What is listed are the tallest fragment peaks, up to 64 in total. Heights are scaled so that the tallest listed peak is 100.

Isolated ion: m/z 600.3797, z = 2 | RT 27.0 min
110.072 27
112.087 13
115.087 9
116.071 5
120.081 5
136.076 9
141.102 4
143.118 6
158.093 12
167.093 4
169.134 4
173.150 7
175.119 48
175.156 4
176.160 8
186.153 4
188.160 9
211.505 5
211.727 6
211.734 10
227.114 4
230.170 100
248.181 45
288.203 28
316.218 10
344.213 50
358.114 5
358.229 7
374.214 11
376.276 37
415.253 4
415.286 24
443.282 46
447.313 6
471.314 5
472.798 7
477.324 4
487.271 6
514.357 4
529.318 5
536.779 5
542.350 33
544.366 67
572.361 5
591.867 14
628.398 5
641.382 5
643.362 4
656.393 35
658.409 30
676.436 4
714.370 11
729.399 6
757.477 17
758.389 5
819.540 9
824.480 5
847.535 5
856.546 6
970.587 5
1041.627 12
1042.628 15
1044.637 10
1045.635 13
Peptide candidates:
1. (+229.16)-NVVNPAK(+229.16) (confidence 0.99)
Molecular formula: C48[13C]8H96N12[15N]2O14; Precursor mass error: +0.7 ppm; Bond coverage: 6 of 6; Source protein: Cytochrome c6 (petJ, P25935); Protein positions: 47-53; Precursor neutral mass: 1198.745 Da; Order not fixed by the main ion series: none
Annotated peaks:
110.072 27 none
112.087 13 none
115.087 9 none
116.071 5 none
120.081 5 none
136.076 9 none
141.102 4 none
143.118 6 none
158.093 12 none
167.093 4 none
169.134 4 none
173.150 7 none
175.119 48 none
175.156 4 none
176.160 8 none
186.153 4 none
188.160 9 none
211.505 5 none
211.727 6 none
211.734 10 none
227.114 4 none
230.170 100 whole tag
248.181 45 none
288.203 28 none
316.218 10 a1
344.213 50 b1
358.114 5 none
358.229 7 none
374.214 11 none
376.276 37 y1
415.253 4 none
415.286 24 a2
443.282 46 b2
447.313 6 y2
471.314 5 none
472.798 7 none
477.324 4 none
487.271 6 none
514.357 4 a3
529.318 5 none
536.779 5 none
542.350 33 b3
544.366 67 y3
572.361 5 none
591.867 14 prec-NH3 2+
628.398 5 a4
641.382 5 y4-NH3
643.362 4 none
656.393 35 b4
658.409 30 y4
676.436 4 none
714.370 11 none
729.399 6 none
757.477 17 y5
758.389 5 none
819.540 9 none
824.480 5 b6
847.535 5 none
856.546 6 y6
970.587 5 none
1041.627 12 none
1042.628 15 none
1044.637 10 none
1045.635 13 none

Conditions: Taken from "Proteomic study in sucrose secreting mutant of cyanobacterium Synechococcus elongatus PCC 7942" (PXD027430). organism=Synechococcus elongatus PCC 7942 = FACHB-805. Protein pellets digested with trypsin in ammonium bicarbonate/trifluoroethanol after TCEP/iodoacetamide; C18 StageTip cleanup; TMT labelling, pooled, SepPak cleanup; nanoLC C18 125 min gradient; Q Exactive HF-X, top-10 HCD. Recorded for this sample: strain: PCC 7942. Proteolysis: trypsin.